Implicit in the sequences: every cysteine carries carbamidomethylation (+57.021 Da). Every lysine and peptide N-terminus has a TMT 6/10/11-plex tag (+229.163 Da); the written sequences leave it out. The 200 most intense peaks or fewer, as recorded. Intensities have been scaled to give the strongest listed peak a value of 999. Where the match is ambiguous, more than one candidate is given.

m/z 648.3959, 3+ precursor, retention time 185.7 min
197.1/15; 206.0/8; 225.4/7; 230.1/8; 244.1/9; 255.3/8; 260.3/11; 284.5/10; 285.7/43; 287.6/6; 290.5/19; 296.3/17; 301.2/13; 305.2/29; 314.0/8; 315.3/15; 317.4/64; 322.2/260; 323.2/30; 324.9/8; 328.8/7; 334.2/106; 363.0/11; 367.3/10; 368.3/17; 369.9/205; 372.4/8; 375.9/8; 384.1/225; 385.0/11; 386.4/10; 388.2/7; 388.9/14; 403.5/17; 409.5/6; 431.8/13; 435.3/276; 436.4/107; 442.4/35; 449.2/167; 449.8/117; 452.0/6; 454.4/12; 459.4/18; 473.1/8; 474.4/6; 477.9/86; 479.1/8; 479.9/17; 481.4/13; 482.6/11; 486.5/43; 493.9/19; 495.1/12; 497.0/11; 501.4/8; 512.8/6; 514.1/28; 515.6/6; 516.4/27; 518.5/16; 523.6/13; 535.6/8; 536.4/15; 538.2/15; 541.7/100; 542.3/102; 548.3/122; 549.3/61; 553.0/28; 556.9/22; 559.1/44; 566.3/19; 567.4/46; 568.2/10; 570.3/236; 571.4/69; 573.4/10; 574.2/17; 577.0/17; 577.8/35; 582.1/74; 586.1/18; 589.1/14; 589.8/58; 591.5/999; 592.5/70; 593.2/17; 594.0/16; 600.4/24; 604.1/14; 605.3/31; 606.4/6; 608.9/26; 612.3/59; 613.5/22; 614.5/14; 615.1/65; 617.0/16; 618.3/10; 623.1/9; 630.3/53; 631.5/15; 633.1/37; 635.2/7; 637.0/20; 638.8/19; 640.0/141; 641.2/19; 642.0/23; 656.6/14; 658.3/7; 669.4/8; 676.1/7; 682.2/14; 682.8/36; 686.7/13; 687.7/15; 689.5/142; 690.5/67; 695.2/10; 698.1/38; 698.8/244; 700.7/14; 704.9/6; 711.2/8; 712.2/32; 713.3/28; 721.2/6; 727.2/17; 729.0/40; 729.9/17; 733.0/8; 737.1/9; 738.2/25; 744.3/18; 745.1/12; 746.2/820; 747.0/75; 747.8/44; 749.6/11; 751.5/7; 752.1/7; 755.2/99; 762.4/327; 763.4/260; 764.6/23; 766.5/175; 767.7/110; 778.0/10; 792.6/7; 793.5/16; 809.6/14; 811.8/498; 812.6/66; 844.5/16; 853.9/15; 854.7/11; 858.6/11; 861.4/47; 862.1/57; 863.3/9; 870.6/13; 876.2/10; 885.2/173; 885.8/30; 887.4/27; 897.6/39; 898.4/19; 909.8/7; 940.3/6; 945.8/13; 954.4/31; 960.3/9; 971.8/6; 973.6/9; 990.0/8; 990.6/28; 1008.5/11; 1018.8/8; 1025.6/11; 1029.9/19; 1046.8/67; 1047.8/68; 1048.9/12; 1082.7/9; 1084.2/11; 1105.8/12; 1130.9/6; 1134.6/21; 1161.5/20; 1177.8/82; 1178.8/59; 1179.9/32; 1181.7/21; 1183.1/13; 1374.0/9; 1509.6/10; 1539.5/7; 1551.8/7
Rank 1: LVQPVMGQVLTLLFR
Assignment confidence: 99%
Competing matches: n/a
Modified residues: only the fixed ones
Formula: C88[13C]4H156N21[15N]O21S
Mass error: +0.9 ppm
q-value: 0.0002
Measured neutral mass: 1942.166 Da
Peak annotations:
  322.2 y2
  435.3 y3
  548.3 y4
  762.4 y6
  1177.8 y10
  442.4 b2
  570.3 b3
  334.2 b4 2+
  766.5 b5
  897.6 b6
  954.4 b7
  477.9 b7 2+
  541.7 b8 2+
  1181.7 b9
  591.5 b9 2+
  698.8 b11 2+
  755.2 b12 2+
  811.8 b13 2+
  885.2 b14 2+
  305.2 y2-NH3
  689.5 b11-H2O 2+
  746.2 b12-H2O 2+
  436.4 y3 13C
  571.4 b3 13C
  767.7 b5 13C
  898.4 b6 13C
  1178.8 y10 13C

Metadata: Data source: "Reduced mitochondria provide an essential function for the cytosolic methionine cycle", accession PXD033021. The biological source of the sample is Paratrimastix pyriformis. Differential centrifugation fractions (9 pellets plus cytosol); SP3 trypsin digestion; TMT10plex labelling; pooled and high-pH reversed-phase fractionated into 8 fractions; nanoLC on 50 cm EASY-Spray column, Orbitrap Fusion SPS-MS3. Recorded for this sample: material: cells; tmt channels: differential centrifugation subcellular fractions (LOPIT). Digestion of the proteins employed trypsin. Mass spectrometer: Orbitrap Fusion. Fragmentation method: CID. Expect fragment mass errors of up to 0.5 m/z.